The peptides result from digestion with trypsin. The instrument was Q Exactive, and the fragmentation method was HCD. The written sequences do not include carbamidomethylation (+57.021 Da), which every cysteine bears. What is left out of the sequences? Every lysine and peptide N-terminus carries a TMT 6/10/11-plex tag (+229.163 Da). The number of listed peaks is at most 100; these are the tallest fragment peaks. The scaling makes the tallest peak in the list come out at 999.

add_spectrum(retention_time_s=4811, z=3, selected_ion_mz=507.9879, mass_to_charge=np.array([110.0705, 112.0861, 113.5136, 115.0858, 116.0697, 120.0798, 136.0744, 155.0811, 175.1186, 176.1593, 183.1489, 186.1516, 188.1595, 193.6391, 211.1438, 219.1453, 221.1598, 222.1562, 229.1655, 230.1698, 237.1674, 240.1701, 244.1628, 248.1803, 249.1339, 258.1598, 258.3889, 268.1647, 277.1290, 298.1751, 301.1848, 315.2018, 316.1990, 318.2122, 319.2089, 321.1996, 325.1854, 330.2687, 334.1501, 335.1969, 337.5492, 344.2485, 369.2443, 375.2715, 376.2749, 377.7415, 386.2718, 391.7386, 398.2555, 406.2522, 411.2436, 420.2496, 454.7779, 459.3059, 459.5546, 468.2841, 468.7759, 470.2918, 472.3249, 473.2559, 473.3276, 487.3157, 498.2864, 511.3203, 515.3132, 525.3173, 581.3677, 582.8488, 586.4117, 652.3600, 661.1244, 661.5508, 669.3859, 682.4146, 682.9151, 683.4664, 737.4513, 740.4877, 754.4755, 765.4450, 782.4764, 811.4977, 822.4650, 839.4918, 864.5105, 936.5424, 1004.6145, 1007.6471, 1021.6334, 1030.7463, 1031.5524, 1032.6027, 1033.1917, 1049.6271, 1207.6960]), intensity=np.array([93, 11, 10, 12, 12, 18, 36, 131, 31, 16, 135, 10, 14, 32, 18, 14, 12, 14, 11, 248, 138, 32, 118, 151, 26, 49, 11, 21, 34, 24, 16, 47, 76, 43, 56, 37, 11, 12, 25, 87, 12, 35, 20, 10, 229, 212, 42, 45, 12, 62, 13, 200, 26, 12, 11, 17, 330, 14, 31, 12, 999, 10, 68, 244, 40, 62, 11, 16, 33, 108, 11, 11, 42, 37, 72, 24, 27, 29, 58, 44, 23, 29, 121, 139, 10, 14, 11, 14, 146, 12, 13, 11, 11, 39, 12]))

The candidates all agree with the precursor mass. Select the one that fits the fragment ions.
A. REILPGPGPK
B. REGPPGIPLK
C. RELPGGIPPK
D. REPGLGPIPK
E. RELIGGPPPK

Option D. Matched b and y ions: 10 for A, 11 for B, 16 for C, 21 for D and 10 for E.

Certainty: confident
Peak labels:
immonium R-NH3 112.0861
int. PG 155.0811
int. PI-CO 183.1489
b1++ 193.6391
int. PI 211.1438
cleaved tag 230.1698
y2++ 237.1674
b2++ 258.1598
int. PGL 268.1647
b3-NH3++ 298.1751
int. PGLG 325.1854
b4++ 335.1969
y1 376.2749
b1 386.2718
b5++ 391.7386
b6-H2O++ 411.2436
b6++ 420.2496
b7++ 468.7759
y2 473.3276
a2 487.3157
b2-NH3 498.2864
b2 515.3132
b8++ 525.3173
y3 586.4117
b4-NH3 652.3600
b4 669.3859
y4 683.4664
y5 740.4877
a5 754.4755
b5-NH3 765.4450
b5 782.4764
a6 811.4977
b6-NH3 822.4650
b6 839.4918
b7 936.5424
y8 1007.6471
a8 1021.6334
b8-NH3 1032.6027
b8 1049.6271